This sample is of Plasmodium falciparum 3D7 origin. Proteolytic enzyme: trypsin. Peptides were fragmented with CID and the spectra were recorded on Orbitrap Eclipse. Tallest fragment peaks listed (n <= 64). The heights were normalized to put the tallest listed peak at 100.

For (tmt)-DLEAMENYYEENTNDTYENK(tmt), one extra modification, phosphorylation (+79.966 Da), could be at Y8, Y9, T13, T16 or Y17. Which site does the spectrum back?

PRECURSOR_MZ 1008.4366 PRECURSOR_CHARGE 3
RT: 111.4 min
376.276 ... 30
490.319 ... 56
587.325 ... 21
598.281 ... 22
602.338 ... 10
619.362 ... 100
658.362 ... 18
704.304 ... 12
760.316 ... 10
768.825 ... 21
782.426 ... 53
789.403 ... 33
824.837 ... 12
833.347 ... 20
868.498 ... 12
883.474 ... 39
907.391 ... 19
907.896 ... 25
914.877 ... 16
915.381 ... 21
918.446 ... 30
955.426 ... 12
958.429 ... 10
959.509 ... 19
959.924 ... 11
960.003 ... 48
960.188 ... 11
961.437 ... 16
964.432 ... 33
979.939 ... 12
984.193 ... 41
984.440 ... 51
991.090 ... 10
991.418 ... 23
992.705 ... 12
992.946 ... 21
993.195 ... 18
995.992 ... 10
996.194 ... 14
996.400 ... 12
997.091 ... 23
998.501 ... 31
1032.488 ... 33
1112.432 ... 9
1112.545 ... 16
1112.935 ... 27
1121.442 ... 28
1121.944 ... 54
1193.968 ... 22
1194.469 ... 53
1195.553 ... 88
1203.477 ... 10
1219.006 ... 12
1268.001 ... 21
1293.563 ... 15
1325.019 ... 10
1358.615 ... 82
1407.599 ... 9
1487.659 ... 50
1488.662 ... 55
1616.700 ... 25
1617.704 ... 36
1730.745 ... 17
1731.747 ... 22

y5 at 883.474, y6 at 998.501 and y7 at 1112.545: consistent with T13, not with T16. With the modification on T13 there is a fit to b9 at 1358.615, b10 at 1487.659 and b11 at 1616.700; with it on Y9 there is not. When tested against y4 at 782.426, y5 at 883.474 and y6 at 998.501, the placement at T13 holds and the placement at Y17 does not. Position of the modification: T13. Written out: (tmt)-DLEAMENYYEENT(ph)NDTYENK(tmt).

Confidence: very high
Identified fragments: [(376.276, "y1"), (490.319, "y2"), (587.325, "b3"), (602.338, "y3-NH3"), (619.362, "y3"), (658.362, "b4"), (704.304, "y9^2"), (760.316, "y10-NH3^2"), (768.825, "y10^2"), (782.426, "y4"), (789.403, "b5"), (824.837, "y11-NH3^2"), (833.347, "y11^2"), (883.474, "y5"), (914.877, "y12^2"), (915.381, "y12^2 iso1"), (918.446, "b6"), (998.501, "y6"), (1032.488, "b7"), (1112.545, "y7"), (1195.553, "b8"), (1293.563, "y8"), (1358.615, "b9"), (1407.599, "y9"), (1487.659, "b10"), (1488.662, "b10 iso1"), (1616.700, "b11"), (1617.704, "b11 iso1"), (1730.745, "b12"), (1731.747, "b12 iso1")]